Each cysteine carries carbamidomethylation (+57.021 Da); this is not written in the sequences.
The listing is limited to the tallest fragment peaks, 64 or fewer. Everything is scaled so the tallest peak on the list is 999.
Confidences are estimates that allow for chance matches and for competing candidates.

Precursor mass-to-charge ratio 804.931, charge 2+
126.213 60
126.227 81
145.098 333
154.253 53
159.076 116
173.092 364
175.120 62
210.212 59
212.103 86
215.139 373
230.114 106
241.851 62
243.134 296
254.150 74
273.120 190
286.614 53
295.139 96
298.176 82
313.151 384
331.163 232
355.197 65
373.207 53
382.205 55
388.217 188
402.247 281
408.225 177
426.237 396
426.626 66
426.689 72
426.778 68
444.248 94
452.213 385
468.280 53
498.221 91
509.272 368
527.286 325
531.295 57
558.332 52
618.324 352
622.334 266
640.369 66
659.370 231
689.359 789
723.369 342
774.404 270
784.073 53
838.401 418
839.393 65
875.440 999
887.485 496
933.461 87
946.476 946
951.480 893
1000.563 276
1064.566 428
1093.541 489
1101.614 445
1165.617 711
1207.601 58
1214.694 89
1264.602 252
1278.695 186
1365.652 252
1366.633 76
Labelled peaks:
- 951.480: y9
- 1165.617: y11
- 887.485: y9-CH4SO
- 1101.614: y11-CH4SO
- 1064.566: y10
- 838.401: y8
- 426.237: b5-H2O
- 452.213: y4
- 313.151: b4-H2O
- 173.092: b2
- 723.369: y7
- 145.098: a2
- 527.286: b6-H2O
- 1000.563: y10-CH4SO
- 774.404: y8-CH4SO
- 622.334: y6
- 331.163: b4
- 659.370: y7-CH4SO
- 388.217: y4-CH4SO
- 1278.695: y12
- 230.114: b3
- 444.248: b5
- 1214.694: y12-CH4SO
- 933.461: y9-H2O
- 212.103: b3-H2O
- 640.369: b7-H2O
- 373.207: int(GTLT)
Call: TAGTLTIIDTGIGM[Oxidation]TK, 99%
Mods: oxidation on M14 | Chemical formula: C68H121N17O25S | Calculated monoisotopic mass: 1607.8440 Da | Intensity explained: 52% | Bonds covered: 10 of 15 | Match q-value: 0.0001 | Precursor neutral mass: 1607.847 Da | Order not fixed by the main ion series: T1-A2, G11-I12, G13-K16
Looks chimeric with: LETGNFAWASEGVAR, charge 2, m/z 804.40; its peaks: y1 175.120, b2 243.134, y4 402.247, y6 618.324, y7 689.359, y8 875.440, y9 946.476, y10 1093.541, y12 1264.602, y13 1365.652

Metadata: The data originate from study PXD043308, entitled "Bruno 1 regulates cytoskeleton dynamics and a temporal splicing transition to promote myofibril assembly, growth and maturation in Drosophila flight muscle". The sample was sourced from Drosophila melanogaster. The sample: material: flight muscle. Proteolysis: trypsin. Instrument: Q Exactive HF; fragmentation: HCD.